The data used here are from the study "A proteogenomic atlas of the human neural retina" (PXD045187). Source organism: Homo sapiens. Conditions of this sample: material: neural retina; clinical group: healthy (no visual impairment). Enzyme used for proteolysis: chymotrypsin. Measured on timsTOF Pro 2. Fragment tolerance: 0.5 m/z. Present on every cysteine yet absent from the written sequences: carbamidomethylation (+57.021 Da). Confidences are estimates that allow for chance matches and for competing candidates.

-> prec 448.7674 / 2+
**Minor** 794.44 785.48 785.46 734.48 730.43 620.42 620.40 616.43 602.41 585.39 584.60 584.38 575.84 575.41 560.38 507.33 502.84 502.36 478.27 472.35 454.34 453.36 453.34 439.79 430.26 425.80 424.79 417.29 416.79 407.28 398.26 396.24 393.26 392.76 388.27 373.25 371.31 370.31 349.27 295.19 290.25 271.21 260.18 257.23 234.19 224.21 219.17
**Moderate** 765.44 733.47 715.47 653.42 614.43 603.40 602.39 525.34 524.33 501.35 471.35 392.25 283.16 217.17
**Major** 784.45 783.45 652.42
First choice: IMKKLTY (prob. 99%)
Mods: none | Elemental formula: C42H73N9O10S | Bond coverage: 6 of 6 | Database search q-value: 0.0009 | Protein: Interphotoreceptor matrix proteoglycan 2 (IMPG2, Q9BZV3) | Protein's organism: Homo sapiens | Residues the ladder does not order: none
Identified fragments: y2 +TY at 283.16, y3 +L at 396.24, y4 +K at 524.33, y5 +K at 652.42, y6 +M at 783.45, y6 2+ at 392.25, b3 +IMK at 373.25, b4 +K at 501.35, b5 +L at 614.43, b6 +T at 715.47, y4-NH3 at 507.33, y6-H2O at 765.44, a2 at 217.17, b4 M+1 at 502.36, y5 M+1 at 653.42, y6 M+1 at 784.45